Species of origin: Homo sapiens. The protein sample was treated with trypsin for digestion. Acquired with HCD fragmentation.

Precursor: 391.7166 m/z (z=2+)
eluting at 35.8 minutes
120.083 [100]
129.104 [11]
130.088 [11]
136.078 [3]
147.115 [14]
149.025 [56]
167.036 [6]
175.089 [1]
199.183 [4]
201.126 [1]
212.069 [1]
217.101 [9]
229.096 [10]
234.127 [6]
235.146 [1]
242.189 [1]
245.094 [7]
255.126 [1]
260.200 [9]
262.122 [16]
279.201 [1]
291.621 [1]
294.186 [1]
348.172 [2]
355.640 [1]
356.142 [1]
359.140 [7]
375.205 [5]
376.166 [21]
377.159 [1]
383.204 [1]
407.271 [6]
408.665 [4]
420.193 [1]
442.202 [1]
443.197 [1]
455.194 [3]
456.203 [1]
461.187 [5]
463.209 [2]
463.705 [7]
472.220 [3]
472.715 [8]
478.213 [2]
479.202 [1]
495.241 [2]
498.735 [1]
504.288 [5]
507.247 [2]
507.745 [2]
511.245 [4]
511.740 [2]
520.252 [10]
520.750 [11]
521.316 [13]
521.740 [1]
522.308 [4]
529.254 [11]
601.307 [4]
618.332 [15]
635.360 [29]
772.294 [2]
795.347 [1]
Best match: FNNFIK (50%); FNNFLK (50%)
Mass alone cannot separate the I and L versions.
Peak assignments (first sequence): 120.083 = imm(F); 129.104 = y1-H2O; 130.088 = y1-NH3; 147.115 = y1; 229.096 = internal-NN; 234.127 = a2; 242.189 = y2-H2O; 245.094 = b2-NH3; 260.200 = y2; 262.122 = b2; 348.172 = a3; 359.140 = b3-NH3; 375.205 = internal-NFI; 376.166 = b3; 383.204 = prec-NH3++; 407.271 = y3; 504.288 = y4-NH3; 521.316 = y4; 618.332 = y5-NH3; 635.360 = y5